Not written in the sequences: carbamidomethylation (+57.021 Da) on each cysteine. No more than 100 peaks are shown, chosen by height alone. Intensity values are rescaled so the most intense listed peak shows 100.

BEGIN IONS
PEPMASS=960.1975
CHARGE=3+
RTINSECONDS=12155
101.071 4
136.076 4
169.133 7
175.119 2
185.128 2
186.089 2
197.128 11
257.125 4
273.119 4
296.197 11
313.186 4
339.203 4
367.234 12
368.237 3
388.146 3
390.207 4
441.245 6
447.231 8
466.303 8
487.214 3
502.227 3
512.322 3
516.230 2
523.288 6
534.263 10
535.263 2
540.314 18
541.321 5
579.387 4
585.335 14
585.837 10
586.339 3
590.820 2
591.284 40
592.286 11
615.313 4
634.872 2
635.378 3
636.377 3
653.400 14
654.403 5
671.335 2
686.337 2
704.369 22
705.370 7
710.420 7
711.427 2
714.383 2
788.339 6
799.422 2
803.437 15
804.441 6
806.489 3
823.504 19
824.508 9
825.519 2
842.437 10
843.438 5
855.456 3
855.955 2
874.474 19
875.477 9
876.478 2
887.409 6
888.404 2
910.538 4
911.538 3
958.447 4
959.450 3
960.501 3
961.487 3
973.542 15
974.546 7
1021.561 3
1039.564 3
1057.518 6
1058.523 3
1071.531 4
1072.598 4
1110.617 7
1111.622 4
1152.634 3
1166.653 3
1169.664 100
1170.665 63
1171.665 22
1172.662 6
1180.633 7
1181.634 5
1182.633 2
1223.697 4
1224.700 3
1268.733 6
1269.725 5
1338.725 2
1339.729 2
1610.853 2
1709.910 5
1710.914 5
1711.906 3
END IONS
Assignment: ALQQVLGLSEALDSGQVPVVAVLGSGGGTR [very high]
Theoretical neutral mass: 2877.5560 Da
Explained intensity: 85%
Measured neutral mass: 2877.571 Da
Order not fixed by the main ion series: A1-L2, E10-A11, S14-Q16, P18-V19, G27-T29
Peaks accounted for: 175.12 [y1] | 390.21 [y4] | 447.23 [y5] | 534.26 [y6] | 591.28 [y7] | 704.37 [y8] | 803.44 [y9] | 874.47 [y10] | 973.54 [y11] | 1169.66 [y13] | 585.34 [y13^2] | 1268.73 [y14] | 634.87 [y14^2] | 185.13 [b2] | 313.19 [b3] | 441.25 [b4] | 540.31 [b5] | 653.40 [b6] | 710.42 [b7] | 823.50 [b8] | 910.54 [b9] | 1110.62 [b11] | 1223.70 [b12] | 1338.73 [b13] | 1610.85 [b16] | 1709.91 [b17] | 1152.63 [y13-NH3] | 523.29 [b5-NH3] | 636.38 [b6-NH3] | 1021.56 [b10-H2O] | 512.32 [a5] | 169.13 [int VP-CO] | 186.09 [int GQ] | 197.13 [int VP] | 257.13 [int QQ] | 273.12 [int SGQ] | 296.20 [int VPV] | 367.23 [int PVVA] | 388.15 [int DSGQ] | 466.30 [int PVVAV] | 579.39 [int PVVAVL] | 101.07 [imm Q] | 368.24 [int PVVA isotope] | 535.26 [y6 isotope] | 541.32 [b5 isotope] | 585.84 [y13^2 isotope] | 586.34 [y13^2 2nd isotope] | 592.29 [y7 isotope] | 635.38 [y14^2 isotope] | 654.40 [b6 isotope] | 705.37 [y8 isotope] | 711.43 [b7 isotope] | 804.44 [y9 isotope] | 824.51 [b8 isotope] | 825.52 [b8 2nd isotope] | 875.48 [y10 isotope] | 876.48 [y10 2nd isotope] | 911.54 [b9 isotope] | 974.55 [y11 isotope] | 1111.62 [b11 isotope] | 1170.67 [y13 isotope] | 1171.67 [y13 2nd isotope] | 1172.66 [y13 3rd isotope] | 1224.70 [b12 isotope] | 1269.73 [y14 isotope] | 1339.73 [b13 isotope] | 1710.91 [b17 isotope] | 1711.91 [b17 2nd isotope]

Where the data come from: Source organism: Homo sapiens. Sample details: material: prostate tissue, FFPE radical prostatectomy; extract: whole cell protein extract, FASP digest; method: super-SILAC spike-in, SAX fractionation, Q Exactive. Proteins were subjected to digestion with trypsin. Fragmentation type: HCD.